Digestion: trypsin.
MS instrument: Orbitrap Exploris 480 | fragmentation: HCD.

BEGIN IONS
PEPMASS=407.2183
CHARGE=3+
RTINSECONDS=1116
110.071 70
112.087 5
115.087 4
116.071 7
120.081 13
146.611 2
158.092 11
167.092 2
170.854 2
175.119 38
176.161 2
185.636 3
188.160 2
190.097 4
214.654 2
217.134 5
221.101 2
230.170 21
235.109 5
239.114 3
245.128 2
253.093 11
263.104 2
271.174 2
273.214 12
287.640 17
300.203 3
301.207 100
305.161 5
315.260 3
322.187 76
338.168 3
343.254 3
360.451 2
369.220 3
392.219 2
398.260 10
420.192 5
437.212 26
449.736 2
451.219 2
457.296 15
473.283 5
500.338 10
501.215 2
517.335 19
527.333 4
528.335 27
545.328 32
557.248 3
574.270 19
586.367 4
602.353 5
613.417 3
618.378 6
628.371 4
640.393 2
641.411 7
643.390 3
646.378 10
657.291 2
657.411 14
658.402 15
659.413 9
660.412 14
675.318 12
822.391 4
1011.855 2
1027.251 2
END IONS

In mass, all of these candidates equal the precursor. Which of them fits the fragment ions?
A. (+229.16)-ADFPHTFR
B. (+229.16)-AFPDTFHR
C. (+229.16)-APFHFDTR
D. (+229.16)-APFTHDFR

(D)

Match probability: 99%
Assigned peaks: 175.119 is y1; 322.187 is y2; 437.212 is y3; 574.270 is y4; 287.640 is y4(2+); 675.318 is y5; 338.168 is y5(2+); 822.391 is y6; 301.207 is b1; 398.260 is b2; 545.328 is b3; 646.378 is b4; 392.219 is b5(2+); 449.736 is b6(2+); 158.092 is y1-NH3; 305.161 is y2-NH3; 420.192 is y3-NH3; 557.248 is y4-NH3; 451.219 is y7-H2O(2+); 628.371 is b4-H2O; 273.214 is a1; 517.335 is a3; 618.378 is a4; 217.134 is internal-PF-CO; 221.101 is internal-TH-H2O; 235.109 is internal-DF-CO; 239.114 is internal-TH; 245.128 is internal-PF; 253.093 is internal-HD; 263.104 is internal-DF; 110.071 is immonium H; 112.087 is immonium R-NH3; 120.081 is immonium F; 230.170 is tag ion